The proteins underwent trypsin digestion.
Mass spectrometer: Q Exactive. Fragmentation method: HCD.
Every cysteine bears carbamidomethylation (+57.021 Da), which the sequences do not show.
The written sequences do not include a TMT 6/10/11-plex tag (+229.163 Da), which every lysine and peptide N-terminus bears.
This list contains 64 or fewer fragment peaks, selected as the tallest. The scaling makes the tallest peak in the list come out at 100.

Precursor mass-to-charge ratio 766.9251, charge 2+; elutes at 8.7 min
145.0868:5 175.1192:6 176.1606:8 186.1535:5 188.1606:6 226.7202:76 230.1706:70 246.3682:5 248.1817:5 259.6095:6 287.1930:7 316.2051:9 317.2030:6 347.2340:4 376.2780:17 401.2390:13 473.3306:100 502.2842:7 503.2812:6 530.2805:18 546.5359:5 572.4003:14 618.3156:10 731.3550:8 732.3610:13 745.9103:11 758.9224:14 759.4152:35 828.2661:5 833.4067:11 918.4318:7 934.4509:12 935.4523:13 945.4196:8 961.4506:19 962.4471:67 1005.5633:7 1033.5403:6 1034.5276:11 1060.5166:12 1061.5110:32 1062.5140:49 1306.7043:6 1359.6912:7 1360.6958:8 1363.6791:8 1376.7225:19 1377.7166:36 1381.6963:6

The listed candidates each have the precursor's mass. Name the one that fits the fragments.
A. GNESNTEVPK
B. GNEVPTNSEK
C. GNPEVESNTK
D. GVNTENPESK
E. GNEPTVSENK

Candidate A. b and y ions matched in the spectrum: 10 for A, 5 for B, 3 for C, 3 for D and 5 for E.

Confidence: almost certain
Annotated peaks:
y2 473.3306
whole tag 230.1706
b7 961.4506
b3 530.2805
y1 376.2780
y3 572.4003
b2 401.2390
b8 1060.5166
b5 731.3550
b1 287.1930
y7^2 502.2842